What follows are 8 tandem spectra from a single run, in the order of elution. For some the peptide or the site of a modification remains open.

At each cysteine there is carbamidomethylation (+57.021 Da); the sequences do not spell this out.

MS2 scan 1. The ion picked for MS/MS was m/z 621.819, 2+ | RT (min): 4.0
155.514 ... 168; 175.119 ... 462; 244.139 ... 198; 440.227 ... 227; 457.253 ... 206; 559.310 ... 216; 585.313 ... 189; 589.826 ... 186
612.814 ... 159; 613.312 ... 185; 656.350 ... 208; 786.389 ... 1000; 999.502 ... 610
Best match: SRGASQAGAPQGR - 90%
Calculated mass: 1241.6225 Da; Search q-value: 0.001; From protein: Gelsolin (GSN, P06396); Organism: Homo sapiens; Stretches of unproven order: S1-R2, G3-Q6, G8-A9, P10-G12
Matched peaks: 175.119 -> y1 | 457.253 -> y4 | 585.313 -> y6 | 656.350 -> y7 | 999.502 -> y11 | 244.139 -> b2 | 786.389 -> b9 | 440.227 -> y4-NH3 | 612.814 -> precursor-H2O^2+ | 613.312 -> precursor-NH3^2+

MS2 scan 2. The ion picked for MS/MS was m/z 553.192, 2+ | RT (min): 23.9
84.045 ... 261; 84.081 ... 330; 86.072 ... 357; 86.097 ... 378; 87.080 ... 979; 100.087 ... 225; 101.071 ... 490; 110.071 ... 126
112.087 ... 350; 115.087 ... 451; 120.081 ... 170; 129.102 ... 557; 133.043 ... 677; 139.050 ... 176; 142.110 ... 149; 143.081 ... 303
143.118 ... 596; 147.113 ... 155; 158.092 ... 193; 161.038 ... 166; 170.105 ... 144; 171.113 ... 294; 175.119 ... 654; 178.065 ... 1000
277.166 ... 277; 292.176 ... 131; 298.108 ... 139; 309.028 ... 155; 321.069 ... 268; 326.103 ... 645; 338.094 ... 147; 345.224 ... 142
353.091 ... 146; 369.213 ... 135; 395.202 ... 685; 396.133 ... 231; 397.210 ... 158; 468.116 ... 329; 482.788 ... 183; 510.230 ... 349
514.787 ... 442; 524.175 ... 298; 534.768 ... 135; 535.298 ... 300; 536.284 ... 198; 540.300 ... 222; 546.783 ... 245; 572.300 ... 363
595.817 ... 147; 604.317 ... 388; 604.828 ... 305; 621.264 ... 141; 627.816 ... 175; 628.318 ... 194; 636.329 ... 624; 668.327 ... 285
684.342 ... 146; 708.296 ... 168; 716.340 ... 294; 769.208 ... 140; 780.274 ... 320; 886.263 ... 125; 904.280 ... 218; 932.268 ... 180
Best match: GLQDEDGYR plus an iron(III) ion in place of three protons (+52.911 Da), site not determined - 60%
Matched peaks: 175.119 -> y1 | 395.202 -> y3 | 510.230 -> y4 | 171.113 -> b2 | 158.092 -> y1-NH3 | 621.264 -> y5-H2O | 143.118 -> a2 | 84.045 -> immonium E-H2O | 86.097 -> immonium L/I | 101.071 -> immonium Q | 112.087 -> immonium R-NH3

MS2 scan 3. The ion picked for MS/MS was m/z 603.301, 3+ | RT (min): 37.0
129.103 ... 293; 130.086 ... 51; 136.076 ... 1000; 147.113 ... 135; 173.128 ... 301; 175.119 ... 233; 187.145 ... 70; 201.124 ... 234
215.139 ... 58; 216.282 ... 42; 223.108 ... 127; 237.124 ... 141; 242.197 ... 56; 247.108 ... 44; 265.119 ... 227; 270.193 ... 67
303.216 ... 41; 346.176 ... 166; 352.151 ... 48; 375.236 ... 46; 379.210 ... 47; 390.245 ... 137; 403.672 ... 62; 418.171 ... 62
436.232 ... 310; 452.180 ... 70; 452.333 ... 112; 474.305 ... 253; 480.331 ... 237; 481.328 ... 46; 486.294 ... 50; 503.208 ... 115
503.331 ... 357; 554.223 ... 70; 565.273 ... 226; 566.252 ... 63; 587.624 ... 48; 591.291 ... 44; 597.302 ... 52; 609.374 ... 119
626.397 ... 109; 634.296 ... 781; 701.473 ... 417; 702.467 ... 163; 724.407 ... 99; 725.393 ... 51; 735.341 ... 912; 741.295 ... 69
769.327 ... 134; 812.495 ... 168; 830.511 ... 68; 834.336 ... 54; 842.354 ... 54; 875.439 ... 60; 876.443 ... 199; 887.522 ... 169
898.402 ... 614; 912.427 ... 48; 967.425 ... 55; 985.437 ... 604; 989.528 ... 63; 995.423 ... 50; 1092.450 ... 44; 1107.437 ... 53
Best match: RIPIEDGSGEVVLSRK and an iron(III) ion in place of three protons (+52.911 Da), position not fixed by the fragments - 90%
From protein: Complement C3 (C3, P01024); Organism: Homo sapiens
Matched peaks: 147.113 -> y1 | 303.216 -> y2 | 390.245 -> y3 | 503.331 -> y4 | 701.473 -> y6 | 830.511 -> y7 | 270.193 -> b2 | 480.331 -> b4 | 609.374 -> b5 | 834.336 -> b7 | 1107.437 -> b10 | 554.223 -> b10^2+ | 129.103 -> y1-H2O | 130.086 -> y1-NH3 | 812.495 -> y7-H2O | 175.119 -> b3-H2O^2+ | 452.180 -> b8-H2O^2+ | 242.197 -> a2 | 452.333 -> a4 | 597.302 -> precursor-H2O^3+

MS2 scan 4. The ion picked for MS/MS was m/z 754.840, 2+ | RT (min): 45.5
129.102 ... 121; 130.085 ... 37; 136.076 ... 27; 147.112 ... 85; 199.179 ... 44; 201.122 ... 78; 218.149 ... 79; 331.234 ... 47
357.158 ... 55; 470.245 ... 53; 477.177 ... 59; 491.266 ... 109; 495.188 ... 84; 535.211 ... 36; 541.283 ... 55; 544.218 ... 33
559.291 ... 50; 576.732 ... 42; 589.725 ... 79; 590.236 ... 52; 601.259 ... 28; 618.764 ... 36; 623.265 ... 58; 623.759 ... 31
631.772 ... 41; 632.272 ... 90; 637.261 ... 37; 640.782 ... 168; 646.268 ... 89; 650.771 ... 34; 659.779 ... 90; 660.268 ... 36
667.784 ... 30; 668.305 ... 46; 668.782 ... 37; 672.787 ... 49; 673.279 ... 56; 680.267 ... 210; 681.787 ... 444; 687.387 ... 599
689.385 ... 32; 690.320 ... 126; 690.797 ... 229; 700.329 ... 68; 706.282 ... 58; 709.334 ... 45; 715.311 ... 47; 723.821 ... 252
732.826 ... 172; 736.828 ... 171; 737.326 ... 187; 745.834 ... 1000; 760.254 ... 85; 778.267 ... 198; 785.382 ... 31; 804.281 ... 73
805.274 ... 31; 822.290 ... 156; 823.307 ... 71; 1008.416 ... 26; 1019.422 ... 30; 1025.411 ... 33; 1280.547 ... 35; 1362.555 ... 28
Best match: EVGPTNADPVCLAK with a calcium ion in place of two protons (+37.947 Da) (unlocalised) - 90%
From protein: Ceruloplasmin (CP, P00450); Organism: Homo sapiens
Matched peaks: 147.112 -> y1 | 218.149 -> y2 | 331.234 -> y3 | 491.266 -> y4 | 687.387 -> y6 | 1280.547 -> y12 | 640.782 -> y12^2+ | 690.320 -> y13^2+ | 822.290 -> b8 | 1362.555 -> b13 | 129.102 -> y1-H2O | 130.085 -> y1-NH3 | 1008.416 -> y9-NH3 | 631.772 -> y12-H2O^2+ | 632.272 -> y12-NH3^2+ | 804.281 -> b8-H2O | 805.274 -> b8-NH3 | 201.122 -> a2 | 745.834 -> precursor-H2O^2+ | 357.158 -> PVC internal | 470.245 -> PVCL internal | 541.283 -> PVCLA internal

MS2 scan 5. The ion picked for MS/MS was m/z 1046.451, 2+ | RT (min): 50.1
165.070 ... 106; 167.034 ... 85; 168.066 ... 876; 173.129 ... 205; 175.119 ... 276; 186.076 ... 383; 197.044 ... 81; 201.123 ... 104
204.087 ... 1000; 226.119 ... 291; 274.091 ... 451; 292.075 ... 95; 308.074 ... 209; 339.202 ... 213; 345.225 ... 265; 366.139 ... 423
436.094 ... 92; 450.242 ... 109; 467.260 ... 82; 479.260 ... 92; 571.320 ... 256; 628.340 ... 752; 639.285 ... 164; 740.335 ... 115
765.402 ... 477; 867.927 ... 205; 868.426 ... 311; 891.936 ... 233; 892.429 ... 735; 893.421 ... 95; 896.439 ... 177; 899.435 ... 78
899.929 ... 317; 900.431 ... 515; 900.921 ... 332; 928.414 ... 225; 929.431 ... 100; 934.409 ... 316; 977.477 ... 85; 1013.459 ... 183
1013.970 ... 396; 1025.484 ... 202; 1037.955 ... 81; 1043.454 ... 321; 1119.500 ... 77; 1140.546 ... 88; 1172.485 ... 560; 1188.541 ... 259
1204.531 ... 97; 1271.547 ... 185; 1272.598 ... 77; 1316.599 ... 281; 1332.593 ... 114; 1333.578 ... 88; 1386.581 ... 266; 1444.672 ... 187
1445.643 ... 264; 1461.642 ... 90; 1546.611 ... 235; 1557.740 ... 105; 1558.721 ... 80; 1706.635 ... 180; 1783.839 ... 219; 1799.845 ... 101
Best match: M(+15.99)CPQLQ(+0.98)QYEMHGPEGLR isolated at M+1 - 65%; alternatively M(+15.99)CPQ(+0.98)LQQYEMHGPEGLR isolated at M+1 - 20%
From protein: Alpha-2-macroglobulin (A2M, P01023); Organism: Homo sapiens
Matched peaks (first sequence): 175.119 -> y1 | 345.225 -> y3 | 571.320 -> y5 | 628.340 -> y6 | 765.402 -> y7 | 896.439 -> y8 | 1025.484 -> y9 | 1188.541 -> y10 | 1316.599 -> y11 | 1445.643 -> y12 | 1558.721 -> y13 | 1783.839 -> y15 | 892.429 -> y15^2+ | 308.074 -> b2 | 339.202 -> PQL internal

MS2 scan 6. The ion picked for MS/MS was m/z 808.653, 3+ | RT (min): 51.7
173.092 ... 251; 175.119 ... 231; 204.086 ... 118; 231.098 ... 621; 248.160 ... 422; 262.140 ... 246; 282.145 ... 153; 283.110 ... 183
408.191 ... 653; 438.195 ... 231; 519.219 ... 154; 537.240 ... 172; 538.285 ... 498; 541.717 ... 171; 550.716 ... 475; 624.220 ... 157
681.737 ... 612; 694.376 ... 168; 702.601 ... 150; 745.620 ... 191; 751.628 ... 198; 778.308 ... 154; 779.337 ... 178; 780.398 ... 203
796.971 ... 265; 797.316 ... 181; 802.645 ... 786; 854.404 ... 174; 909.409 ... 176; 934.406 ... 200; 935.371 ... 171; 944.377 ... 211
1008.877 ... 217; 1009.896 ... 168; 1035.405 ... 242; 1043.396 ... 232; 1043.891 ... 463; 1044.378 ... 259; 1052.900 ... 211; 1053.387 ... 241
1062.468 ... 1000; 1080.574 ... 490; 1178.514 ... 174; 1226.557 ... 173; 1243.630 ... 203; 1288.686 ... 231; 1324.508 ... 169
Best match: ATFGCHDGYSLDGPEEIECTK with a calcium ion in place of two protons (+37.947 Da) (unlocalised) - 40%
Matched peaks: 248.160 -> y2 | 408.191 -> y3 | 537.240 -> y4 | 1062.468 -> y9 | 1052.900 -> y18^2+ | 173.092 -> b2 | 624.220 -> b11^2+ | 681.737 -> b12^2+ | 944.377 -> b17^2+ | 1008.877 -> b18^2+ | 519.219 -> y4-H2O | 1043.891 -> y18-H2O^2+ | 1044.378 -> y18-NH3^2+ | 935.371 -> b17-H2O^2+ | 802.645 -> precursor-H2O^3+

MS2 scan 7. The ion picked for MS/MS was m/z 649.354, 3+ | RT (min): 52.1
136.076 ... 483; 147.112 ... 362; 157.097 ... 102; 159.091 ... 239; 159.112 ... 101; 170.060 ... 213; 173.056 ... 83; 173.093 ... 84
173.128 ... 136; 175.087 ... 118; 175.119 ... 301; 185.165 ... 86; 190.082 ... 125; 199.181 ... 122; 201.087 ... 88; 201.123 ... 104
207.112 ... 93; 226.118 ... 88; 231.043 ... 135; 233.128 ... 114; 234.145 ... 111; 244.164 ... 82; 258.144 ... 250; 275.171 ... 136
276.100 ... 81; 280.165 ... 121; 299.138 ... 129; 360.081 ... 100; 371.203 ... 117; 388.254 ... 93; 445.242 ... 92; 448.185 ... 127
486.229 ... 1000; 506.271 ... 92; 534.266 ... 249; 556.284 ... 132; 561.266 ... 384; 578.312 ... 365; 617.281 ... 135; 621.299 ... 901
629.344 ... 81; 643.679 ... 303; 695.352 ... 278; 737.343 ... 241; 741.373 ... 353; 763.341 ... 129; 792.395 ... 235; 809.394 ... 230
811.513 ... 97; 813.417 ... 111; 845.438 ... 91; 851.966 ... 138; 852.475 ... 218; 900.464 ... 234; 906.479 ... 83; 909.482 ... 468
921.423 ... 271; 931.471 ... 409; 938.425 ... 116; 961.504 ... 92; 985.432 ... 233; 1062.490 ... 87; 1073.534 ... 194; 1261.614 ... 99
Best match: unknown

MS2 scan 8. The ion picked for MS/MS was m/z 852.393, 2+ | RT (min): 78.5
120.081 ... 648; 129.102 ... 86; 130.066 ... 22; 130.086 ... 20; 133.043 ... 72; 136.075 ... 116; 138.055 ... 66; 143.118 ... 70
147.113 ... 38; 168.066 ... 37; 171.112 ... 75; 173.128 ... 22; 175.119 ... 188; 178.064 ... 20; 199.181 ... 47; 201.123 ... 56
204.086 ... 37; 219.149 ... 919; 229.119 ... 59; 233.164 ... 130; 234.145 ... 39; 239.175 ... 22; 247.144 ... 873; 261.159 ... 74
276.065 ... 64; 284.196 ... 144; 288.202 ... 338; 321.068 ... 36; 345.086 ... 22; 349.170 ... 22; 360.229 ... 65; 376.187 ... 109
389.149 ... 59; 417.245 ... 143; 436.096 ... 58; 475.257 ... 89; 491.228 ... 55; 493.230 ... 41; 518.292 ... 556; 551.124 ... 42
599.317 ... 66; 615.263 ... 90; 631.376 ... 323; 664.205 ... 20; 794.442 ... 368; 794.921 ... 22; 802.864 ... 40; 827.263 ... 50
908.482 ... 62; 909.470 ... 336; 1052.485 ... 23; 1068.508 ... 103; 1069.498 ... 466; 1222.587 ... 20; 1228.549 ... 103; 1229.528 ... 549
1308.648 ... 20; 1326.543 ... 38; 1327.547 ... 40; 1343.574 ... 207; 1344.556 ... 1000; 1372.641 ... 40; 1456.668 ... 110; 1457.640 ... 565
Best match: VFLDCCN(+0.98)YITELR - 99%
Calculated mass: 1702.7695 Da; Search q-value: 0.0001; From protein: Complement C3 (C3, P01024); Organism: Homo sapiens; Stretches of unproven order: none
Matched peaks: 175.119 -> y1 | 288.202 -> y2 | 417.245 -> y3 | 518.292 -> y4 | 631.376 -> y5 | 794.442 -> y6 | 909.470 -> y7 | 1069.498 -> y8 | 1229.528 -> y9 | 615.263 -> y9^2+ | 1344.556 -> y10 | 1457.640 -> y11 | 802.864 -> y12^2+ | 247.144 -> b2 | 360.229 -> b3 | 475.257 -> b4 | 1052.485 -> y8-NH3 | 1326.543 -> y10-H2O | 219.149 -> a2 | 201.123 -> LD-CO internal | 229.119 -> LD internal | 233.164 -> FL-CO internal | 261.159 -> FL internal | 276.065 -> DC internal | 321.068 -> CC internal | 376.187 -> FLD internal | 389.149 -> LDC internal | 436.096 -> DCC internal | 493.230 -> N(+0.98)YIT internal | 551.124 -> DCCN(+0.98) internal | 120.081 -> immonium F | 133.043 -> immonium C(cam) | 136.075 -> immonium Y | 1327.547 -> y10-H2O 13C

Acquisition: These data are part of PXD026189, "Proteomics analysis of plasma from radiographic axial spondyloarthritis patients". Organism: Homo sapiens. Sample conditions: material: depleted plasma; time: baseline; treatment: none (pre-treatment); clinical group: axial spondyloarthritis, responder. The digestion used trypsin. The instrument in this experiment was Q Exactive HF.